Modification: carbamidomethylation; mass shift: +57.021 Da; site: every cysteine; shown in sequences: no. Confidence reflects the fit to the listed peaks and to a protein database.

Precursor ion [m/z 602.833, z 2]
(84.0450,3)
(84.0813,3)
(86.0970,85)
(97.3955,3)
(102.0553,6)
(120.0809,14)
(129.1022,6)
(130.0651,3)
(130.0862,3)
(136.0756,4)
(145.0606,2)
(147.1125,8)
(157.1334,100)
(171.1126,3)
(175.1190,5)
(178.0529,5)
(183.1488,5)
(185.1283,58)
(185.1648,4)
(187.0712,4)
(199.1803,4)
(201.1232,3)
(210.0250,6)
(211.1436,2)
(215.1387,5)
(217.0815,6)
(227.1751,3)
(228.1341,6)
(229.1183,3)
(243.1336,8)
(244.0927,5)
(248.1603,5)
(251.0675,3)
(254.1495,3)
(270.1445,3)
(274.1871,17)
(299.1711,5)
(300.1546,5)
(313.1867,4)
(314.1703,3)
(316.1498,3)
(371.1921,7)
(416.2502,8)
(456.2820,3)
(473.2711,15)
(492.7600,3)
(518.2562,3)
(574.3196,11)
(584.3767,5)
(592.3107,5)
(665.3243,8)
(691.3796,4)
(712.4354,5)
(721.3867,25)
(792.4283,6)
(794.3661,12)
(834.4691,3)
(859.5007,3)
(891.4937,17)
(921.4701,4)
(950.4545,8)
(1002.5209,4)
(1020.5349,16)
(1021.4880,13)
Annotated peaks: 84.0450 -> imm. E-H2O, 84.0813 -> imm. K-NH3, 86.0970 -> imm. L/I, 102.0553 -> imm. E, 120.0809 -> imm. F, 129.1022 -> y1-H2O, 130.0862 -> y1-NH3, 147.1125 -> y1, 157.1334 -> a2, 171.1126 -> int(GI), 185.1283 -> b2, 187.0712 -> int(EG), 215.1387 -> int(IE-CO), 243.1336 -> int(IE), 248.1603 -> y2, 270.1445 -> int(PAT), 300.1546 -> int(IEG), 314.1703 -> b3, 371.1921 -> b4, 416.2502 -> y4, 473.2711 -> y5, 574.3196 -> y6, 721.3867 -> y7, 834.4691 -> y8, 891.4937 -> y9, 1002.5209 -> y10-H2O, 1020.5349 -> y10
Likeliest peptide: AIEGIFTGPATK (firm, 99%)
Mods: none; Chemical formula: C55H89N13O17; Monoisotopic mass: 1203.6499 Da; Protein: Amine oxidase domain-containing protein (PLOB_00037913, A0ABN8P9T5); Location: 475-486; Residues whose order the peaks leave open: A1-I2, P9-A10

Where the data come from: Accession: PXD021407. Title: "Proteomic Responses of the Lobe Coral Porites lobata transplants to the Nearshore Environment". Source species: Porites lobata. Reciprocal transplant experiment with lobe coral colonies from a polluted nearshore site and a less polluted offshore site, testing whether the populations are locally adapted. Fragments of three colonies per population were back- or cross-transplanted for 30 days (4 origin-by-site treatments) and the coral host proteome was compared. Recorded for this sample: material: coral fragment; extract: host S9 post-mitochondrial protein fraction, tryptic digest. Digest: trypsin. Fragment spectra were generated by HCD and measured on Q Exactive.